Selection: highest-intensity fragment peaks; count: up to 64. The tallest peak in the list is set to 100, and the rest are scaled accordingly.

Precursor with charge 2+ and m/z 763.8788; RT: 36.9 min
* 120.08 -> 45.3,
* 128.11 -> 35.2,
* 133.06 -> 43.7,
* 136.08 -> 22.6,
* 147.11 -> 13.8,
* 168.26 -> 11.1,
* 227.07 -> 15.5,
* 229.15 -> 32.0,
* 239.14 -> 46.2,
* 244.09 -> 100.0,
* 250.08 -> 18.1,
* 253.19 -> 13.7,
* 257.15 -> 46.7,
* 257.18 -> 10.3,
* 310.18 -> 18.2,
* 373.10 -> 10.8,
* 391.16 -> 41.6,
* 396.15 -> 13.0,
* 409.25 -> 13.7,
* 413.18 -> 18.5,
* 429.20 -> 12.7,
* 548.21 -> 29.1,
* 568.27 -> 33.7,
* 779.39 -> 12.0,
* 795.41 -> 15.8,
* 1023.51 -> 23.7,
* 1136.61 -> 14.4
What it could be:
#1 DQFLDIEAWVYK (0.99)
Formula: C73H103N15O21 | Theoretical neutral mass: 1525.7453 Da | Explained intensity: 47% | Cleavages seen: 7 of 11 | Observed mass: 1525.743 Da | Order not shown by the fragments: D1-Q2, D5-I6, E7-W9
Peak assignments: 120.08 imm. F, 136.08 imm. Y, 147.11 y1, 227.07 b2-NH3, 244.09 b2, 310.18 y2, 391.16 b3, 409.25 y3, 429.20 internal-DIEA, 795.41 y6, 1023.51 y8, 1136.61 y9

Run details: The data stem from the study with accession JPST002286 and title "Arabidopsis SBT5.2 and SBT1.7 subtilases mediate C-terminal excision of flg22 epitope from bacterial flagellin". Apoplastic fluid or o-chlorophenol-extracted culture medium proteins (or gel pieces) reduced with TCEP, alkylated, Lys-C/trypsin digested, C18 desalted; flagellin digests extracted without trypsin. Nano-LC C18, Q Exactive DDA, HCD top10. Experimental condition: organism: Arabidopsis thaliana; strain: Columbia; material: native 2D gel piece of submerged culture medium; genotype: wild type; medium: B5 liquid medium with 1% sucrose; extract: in-gel Lys-C/trypsin digest. Digest: trypsin. Peptides were fragmented with HCD and the spectra were recorded on Q Exactive.